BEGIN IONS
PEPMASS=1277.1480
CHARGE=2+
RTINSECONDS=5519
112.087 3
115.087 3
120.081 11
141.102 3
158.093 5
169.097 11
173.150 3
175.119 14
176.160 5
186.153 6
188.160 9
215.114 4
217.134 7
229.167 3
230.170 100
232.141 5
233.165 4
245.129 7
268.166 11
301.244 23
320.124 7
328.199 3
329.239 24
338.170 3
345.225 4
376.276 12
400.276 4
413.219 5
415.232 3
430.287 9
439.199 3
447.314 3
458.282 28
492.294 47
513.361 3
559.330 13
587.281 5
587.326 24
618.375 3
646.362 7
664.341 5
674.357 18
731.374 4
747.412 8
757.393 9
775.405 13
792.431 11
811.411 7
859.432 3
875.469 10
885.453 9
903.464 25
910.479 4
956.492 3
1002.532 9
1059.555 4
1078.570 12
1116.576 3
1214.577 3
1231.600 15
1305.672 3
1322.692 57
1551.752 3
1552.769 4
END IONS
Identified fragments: 175.119 y1 +R, 232.141 y2 +G, 345.225 y3 +L, 492.294 y4 +F, 664.341 y6 +GD, 811.411 y7 +F, 910.479 y8 +V, 1078.570 y10 +PA, 1322.692 y12 +PF, 1551.752 y15 +GGD, 329.239 b1 +(tmt)-V, 458.282 b2 +E, 587.326 b3 +E, 674.357 b4 +S, 775.405 b5 +T, 903.464 b6 +Q, 1002.532 b7 +V, 1059.555 b8 +G, 1116.576 b9 +G, 1231.600 b10 +D, 158.093 y1-NH3, 215.114 y2-NH3, 328.199 y3-NH3, 1305.672 y12-NH3, 757.393 b5-H2O, 885.453 b6-H2O, 1214.577 b10-NH3, 301.244 a1, 430.287 a2, 559.330 a3, 646.362 a4, 747.412 a5, 875.469 a6, 141.102 internal PA-CO, 169.097 internal PA, 217.134 internal PF-CO, 245.129 internal PF, 268.166 internal PAV, 320.124 internal FGD, 413.219 internal PFPA, 415.232 internal FPAV, 587.281 internal PAVFGD, 112.087 immonium R-NH3, 120.081 immonium F, 230.170 intact tag
Top candidate: (tmt)-VEESTQVGGDPFPAVFGDFLGR
Confidence in the match: near certain
Mods: a TMT 6/10/11-plex tag on the N-terminus
Chemical formula: C113[13C]4H174N27[15N]O36
Theoretical neutral mass: 2552.2750 Da
Explained intensity: 87%
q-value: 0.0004
Protein match: Filamin-C (Flnc, Q8VHX6)
Location: 2208-2229
Measured neutral mass: 2552.281 Da
Stretches of unproven order: P11-F12, P13-A14, G17-D18

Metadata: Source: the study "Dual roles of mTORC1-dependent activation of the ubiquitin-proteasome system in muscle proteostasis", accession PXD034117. Taxonomy: Mus musculus. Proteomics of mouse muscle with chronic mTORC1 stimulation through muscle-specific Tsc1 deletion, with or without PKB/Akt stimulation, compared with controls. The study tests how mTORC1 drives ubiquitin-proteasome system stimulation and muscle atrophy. Recorded for this sample: material: skeletal muscle. The protease here was trypsin. Spectra were acquired on Q Exactive HF.